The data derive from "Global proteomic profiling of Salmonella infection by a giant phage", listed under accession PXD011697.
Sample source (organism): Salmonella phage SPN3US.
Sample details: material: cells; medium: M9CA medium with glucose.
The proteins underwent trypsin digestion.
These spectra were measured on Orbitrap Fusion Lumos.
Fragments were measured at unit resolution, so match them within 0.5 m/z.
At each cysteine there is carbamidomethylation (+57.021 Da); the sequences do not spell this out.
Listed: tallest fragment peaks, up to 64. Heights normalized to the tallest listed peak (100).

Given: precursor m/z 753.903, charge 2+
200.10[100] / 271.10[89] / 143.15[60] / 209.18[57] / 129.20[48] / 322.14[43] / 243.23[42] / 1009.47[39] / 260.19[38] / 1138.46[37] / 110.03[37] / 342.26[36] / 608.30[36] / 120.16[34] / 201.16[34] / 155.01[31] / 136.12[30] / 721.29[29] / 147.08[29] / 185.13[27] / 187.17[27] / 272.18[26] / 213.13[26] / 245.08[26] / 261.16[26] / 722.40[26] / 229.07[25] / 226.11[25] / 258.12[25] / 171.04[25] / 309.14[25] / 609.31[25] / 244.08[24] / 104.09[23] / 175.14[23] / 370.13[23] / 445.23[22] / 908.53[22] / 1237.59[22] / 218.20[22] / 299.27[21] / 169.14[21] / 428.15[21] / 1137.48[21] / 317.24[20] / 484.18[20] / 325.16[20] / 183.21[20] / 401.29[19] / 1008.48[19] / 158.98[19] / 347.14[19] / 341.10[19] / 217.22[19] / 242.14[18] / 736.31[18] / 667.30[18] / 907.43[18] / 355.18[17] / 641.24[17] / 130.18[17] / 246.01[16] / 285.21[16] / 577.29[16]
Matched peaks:
- y1 +K, 147.08
- y2 +A, 218.20
- y3 +V, 317.24
- y4 +Q, 445.23
- y5 +Y, 608.30
- y6 +I, 721.29
- y7 +W, 907.43
- y8 +T, 1008.48
- y9 +E, 1137.48
- b3 +GAA, 200.10
- b4 +A, 271.10
- b5 +V, 370.13
- y3-H2O, 299.27
- b2 or y1-H2O, 129.20
- imm Y, 136.12
- imm W, 158.98
First choice: GAAAVETWIYQVAK
How sure: confident, 99%
PTMs: none; Molecular formula: C70H107N17O20; Monoisotopic mass: 1505.7878 Da; Explained intensity: 30%; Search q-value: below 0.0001